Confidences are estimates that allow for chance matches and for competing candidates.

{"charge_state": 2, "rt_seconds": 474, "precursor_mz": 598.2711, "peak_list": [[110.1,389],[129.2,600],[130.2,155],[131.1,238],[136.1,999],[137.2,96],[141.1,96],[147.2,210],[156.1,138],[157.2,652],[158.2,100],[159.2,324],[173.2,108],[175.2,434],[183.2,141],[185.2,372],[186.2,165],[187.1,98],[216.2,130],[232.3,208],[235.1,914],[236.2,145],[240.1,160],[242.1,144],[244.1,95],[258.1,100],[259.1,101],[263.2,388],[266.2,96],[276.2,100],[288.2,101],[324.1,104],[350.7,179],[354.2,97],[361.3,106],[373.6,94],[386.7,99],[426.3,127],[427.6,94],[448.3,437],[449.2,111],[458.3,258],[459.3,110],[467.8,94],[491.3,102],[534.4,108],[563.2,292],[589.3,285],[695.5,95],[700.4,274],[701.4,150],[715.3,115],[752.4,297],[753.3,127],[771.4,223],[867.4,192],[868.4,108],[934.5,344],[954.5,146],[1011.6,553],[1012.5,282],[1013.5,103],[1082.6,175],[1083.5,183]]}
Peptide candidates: {"LAGSDYNNEGR": "99%"}
PTMs: none
Elemental formula: C48H74N16O20
Calculated mass: 1194.5265 Da
Mass error: +0.9 ppm
Explained intensity: 35%
Backbone bonds with an ion: 8 of 10
From protein: limulus clotting factor C (LOC724971, A0A7M7L405)
Protein positions: 1732-1742
Observed mass: 1194.528 Da
Annotated peaks:
| m/z | ion |
|---|---|
| 175.2 | y1 |
| 232.3 | y2 |
| 361.3 | y3 |
| 752.4 | y6 |
| 867.4 | y7 |
| 954.5 | y8 |
| 1011.6 | y9 |
| 1082.6 | y10 |
| 185.2 | b2 |
| 242.1 | b3 |
| 426.3 | b5-H2O |
| 157.2 | a2 or y1-H2O |
| 136.1 | Imm-Y |
| 753.3 | y6 isotope |
| 868.4 | y7 isotope |
| 1012.5 | y9 isotope |

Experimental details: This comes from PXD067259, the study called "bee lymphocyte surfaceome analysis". The sample comes from Apis mellifera. Sample conditions: material: hemocytes; extract: cell-surface tryptic shaving peptides. Protease for the digest: trypsin. The instrument was Orbitrap Exploris 240, and the fragmentation method was HCD. Expect fragment mass errors of up to 0.5 m/z.